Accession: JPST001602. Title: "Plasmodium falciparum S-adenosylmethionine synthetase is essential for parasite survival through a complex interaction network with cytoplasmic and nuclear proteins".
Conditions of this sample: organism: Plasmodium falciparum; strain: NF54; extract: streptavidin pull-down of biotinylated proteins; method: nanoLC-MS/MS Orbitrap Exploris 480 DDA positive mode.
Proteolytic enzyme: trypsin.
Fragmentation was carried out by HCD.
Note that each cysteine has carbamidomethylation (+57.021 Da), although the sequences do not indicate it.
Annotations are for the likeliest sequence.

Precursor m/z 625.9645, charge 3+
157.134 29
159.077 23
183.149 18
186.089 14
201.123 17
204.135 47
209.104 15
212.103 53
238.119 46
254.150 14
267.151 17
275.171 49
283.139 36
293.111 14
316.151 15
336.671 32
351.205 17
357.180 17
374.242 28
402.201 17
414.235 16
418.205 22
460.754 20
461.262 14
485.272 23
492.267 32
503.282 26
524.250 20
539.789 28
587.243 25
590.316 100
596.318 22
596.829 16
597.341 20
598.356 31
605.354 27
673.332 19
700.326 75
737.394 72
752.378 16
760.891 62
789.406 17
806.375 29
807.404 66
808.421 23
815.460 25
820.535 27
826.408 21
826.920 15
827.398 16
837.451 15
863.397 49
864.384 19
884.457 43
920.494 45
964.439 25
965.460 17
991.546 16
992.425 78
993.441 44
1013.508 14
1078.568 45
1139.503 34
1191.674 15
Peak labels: 204.135: y2 | 275.171: y3 | 374.242: y4 | 503.282: y5 | 590.316: y6 | 737.394: y7 | 884.457: y8 | 1013.508: y9 | 587.243: b5 | 700.326: b6 | 863.397: b7 | 992.425: b8 | 1139.503: b9 | 485.272: y5-H2O | 159.077: a2 | 964.439: a8 | 316.151: int SEV | 357.180: int EVAG
Peptide matches:
* ADERDIYEFFSEVAGK, confident
Elemental formula: C84H122N20O29
Mass error: +1.6 ppm
Explained intensity: 39%
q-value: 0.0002
Probable co-eluting peptide: KVADALTNAVAHVDDMPNALSALSDLHAHK (5+), giving 414.235: b4 | 492.267: y4 | 598.356: b6 | 605.354: y5 | 920.494: y8 | 1078.568: y10